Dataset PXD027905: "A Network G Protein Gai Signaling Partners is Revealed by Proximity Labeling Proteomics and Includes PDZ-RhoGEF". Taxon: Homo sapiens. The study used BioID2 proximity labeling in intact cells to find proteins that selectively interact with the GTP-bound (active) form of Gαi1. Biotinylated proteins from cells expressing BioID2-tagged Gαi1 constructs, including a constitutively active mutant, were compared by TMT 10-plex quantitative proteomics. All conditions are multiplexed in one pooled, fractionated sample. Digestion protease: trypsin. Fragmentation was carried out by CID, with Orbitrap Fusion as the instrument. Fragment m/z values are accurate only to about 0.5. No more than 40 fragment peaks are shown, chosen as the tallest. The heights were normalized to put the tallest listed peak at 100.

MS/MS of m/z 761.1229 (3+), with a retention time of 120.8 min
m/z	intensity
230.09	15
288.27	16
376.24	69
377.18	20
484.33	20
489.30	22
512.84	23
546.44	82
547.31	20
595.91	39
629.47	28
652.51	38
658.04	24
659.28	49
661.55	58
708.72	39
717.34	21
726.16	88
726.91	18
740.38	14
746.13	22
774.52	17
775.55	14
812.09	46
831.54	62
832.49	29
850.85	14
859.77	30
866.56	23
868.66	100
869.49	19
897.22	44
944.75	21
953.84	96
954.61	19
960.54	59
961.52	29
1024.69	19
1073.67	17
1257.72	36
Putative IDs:
  LK(tmt)GPQITGPSLEGDLGLK(tmt)	confident
PTMs: a TMT 6/10/11-plex tag on K2 and a TMT 6/10/11-plex tag on K18 | Elemental formula: C97[13C]8H179N23[15N]2O30 | Precursor mass error: +0.4 ppm | From protein: Neuroblast differentiation-associated protein AHNAK (AHNAK, Q09666) | Protein positions: 370-387 | Protein's organism: Homo sapiens
Fragment assignments:
- 376.24: y1
- 489.30: y2
- 546.44: y3
- 659.28: y4
- 774.52: y5
- 831.54: y6
- 960.54: y7
- 1073.67: y8
- 1257.72: y10
- 629.47: y10++
- 658.04: y11++
- 708.72: y12++
- 866.56: b6
- 484.33: b7++
- 1024.69: b8
- 512.84: b8++
- 661.55: b11++
- 726.16: b12++
- 812.09: b14++
- 868.66: b15++
- 897.22: b16++
- 953.84: b17++
- 595.91: b10-H2O++
- 652.51: b11-H2O++
- 944.75: b17-H2O++
- 547.31: y3 13C
- 832.49: y6 13C
- 961.52: y7 13C